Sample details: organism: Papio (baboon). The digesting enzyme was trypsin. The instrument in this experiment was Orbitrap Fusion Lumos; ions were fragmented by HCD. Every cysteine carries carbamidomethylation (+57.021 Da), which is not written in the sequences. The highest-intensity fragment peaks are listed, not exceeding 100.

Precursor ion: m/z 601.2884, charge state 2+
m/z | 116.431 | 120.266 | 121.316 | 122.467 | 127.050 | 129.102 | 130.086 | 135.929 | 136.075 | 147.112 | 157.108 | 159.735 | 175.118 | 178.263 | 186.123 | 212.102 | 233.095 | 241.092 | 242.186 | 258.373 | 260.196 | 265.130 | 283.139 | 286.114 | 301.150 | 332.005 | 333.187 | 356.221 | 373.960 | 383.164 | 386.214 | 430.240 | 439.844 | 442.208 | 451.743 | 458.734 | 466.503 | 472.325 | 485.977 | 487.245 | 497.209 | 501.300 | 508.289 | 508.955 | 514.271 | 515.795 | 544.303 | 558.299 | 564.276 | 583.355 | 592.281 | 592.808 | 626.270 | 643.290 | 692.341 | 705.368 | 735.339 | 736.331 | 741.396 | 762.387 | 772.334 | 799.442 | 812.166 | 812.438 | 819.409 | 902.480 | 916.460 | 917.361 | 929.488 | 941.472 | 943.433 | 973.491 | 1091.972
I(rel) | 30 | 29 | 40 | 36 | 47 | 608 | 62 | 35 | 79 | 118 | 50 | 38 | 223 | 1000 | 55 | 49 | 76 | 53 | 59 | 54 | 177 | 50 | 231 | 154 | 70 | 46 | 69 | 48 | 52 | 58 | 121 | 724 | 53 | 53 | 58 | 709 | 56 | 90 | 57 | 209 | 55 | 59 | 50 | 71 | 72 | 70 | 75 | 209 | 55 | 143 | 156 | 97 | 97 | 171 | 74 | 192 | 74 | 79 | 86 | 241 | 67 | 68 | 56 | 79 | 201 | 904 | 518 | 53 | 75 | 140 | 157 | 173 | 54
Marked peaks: y(4) at 430.240, y(9)++ at 458.734, y(9) at 916.460, y(7) at 762.387, y(1) at 175.118, y(5) at 558.299, y(10)++ at 487.245, y(8) at 819.409, y(6) at 705.368, y(10) at 973.491, parent-H2O++ at 592.281, b(5) at 286.114, b(9)-H2O at 626.270, y(3) at 333.187, b(10) at 772.334, b(6) at 383.164, b(8) at 497.209, y(1)-H2O at 157.108, internal GGP at 212.102
Top candidate: GGGGGPGGFQPASR
Confidence in the match: confident
Elemental formula: C50H76N18O17 | Monoisotopic mass: 1200.5636 Da | Bonds covered: 9 of 13 | Measured neutral mass: 1200.562 Da | Residues the ladder does not order: A12-S13